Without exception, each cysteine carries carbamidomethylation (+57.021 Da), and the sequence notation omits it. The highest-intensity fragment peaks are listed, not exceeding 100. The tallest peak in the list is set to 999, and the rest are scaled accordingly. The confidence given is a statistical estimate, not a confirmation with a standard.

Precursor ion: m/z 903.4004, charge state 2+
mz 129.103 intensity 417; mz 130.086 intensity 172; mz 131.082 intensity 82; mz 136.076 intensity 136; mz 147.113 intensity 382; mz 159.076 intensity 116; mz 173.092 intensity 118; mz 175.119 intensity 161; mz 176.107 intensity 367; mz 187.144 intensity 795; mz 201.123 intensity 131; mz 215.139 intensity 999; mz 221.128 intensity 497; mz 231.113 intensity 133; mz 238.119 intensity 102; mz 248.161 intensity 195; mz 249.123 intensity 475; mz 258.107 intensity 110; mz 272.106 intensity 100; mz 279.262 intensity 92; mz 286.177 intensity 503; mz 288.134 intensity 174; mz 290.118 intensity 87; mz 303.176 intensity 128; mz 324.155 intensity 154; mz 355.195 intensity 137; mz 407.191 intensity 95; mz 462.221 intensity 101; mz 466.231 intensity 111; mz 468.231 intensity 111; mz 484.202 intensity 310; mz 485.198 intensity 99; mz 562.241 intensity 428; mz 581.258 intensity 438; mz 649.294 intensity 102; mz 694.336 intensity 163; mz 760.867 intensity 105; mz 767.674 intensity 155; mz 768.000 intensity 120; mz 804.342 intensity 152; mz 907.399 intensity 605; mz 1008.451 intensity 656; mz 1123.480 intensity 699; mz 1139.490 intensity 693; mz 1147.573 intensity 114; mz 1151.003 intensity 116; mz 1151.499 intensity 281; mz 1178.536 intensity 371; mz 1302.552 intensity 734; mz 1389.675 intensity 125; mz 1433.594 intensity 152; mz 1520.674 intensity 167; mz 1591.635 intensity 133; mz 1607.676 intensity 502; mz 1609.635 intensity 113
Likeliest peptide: TLASMYMTGGTTEDAEK (confident, 99%)
Chemical formula: C74H120N18O30S2; Mass error: +0.2 ppm; Organism: Myxococcus xanthus; Precursor neutral mass: 1804.786 Da; Order taken from the database: T1-L2, G9-E13, D14-E16
Identified fragments: 147.113 y1 +K; 462.221 y4 +DAE; 907.399 y9; 1008.451 y10 +T; 1139.490 y11 +M; 1302.552 y12 +Y; 1433.594 y13 +M; 215.139 b2 +TL; 286.177 b3 +A; 129.103 y1-18; 130.086 y1-17; 355.195 b4-18; 187.144 a2; 131.082 int AS-28; 159.076 int AS; 272.106 int ASM-18; 290.118 int ASM; 136.076 Y immonium

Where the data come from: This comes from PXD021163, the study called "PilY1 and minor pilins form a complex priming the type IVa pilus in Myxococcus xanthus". Species: Myxococcus xanthus DK 1622. Digested with trypsin. Note that the instrument was Q Exactive.